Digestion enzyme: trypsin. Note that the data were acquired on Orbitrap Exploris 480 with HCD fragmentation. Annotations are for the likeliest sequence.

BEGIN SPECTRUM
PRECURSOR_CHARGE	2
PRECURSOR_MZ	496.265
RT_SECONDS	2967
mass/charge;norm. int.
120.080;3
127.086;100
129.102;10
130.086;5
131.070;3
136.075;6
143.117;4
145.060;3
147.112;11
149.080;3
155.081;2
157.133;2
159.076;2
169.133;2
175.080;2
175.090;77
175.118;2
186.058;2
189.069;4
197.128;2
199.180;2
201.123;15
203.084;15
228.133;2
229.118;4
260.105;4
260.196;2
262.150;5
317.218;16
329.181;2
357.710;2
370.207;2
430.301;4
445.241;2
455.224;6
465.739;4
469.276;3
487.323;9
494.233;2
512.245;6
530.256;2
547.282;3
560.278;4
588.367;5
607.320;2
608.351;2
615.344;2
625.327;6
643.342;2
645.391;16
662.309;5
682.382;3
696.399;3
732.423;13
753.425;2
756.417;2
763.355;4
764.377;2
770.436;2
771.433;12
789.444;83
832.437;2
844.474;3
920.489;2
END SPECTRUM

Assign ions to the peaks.
147.112: y1+
260.196: y2+
317.218: y3+
430.301: y4+
487.323: y5+
588.367: y6+
645.391: y7+
732.423: y8+
789.444: y9+
920.489: y10+
203.084: b2+
260.105: b3+
129.102: y1-H2O+
130.086: y1-NH3+
357.710: y8-H2O++
771.433: y9-H2O+
175.090: a2+
145.060: int. GS
159.076: int. GT
189.069: int. MG
228.133: int. GLG
329.181: int. GTGL

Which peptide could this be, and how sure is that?
#1 AMGSGTGLGLK (confidence 0.99)

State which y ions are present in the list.
y1, y2, y3, y4, y5, y6, y7, y8, y9 and y10.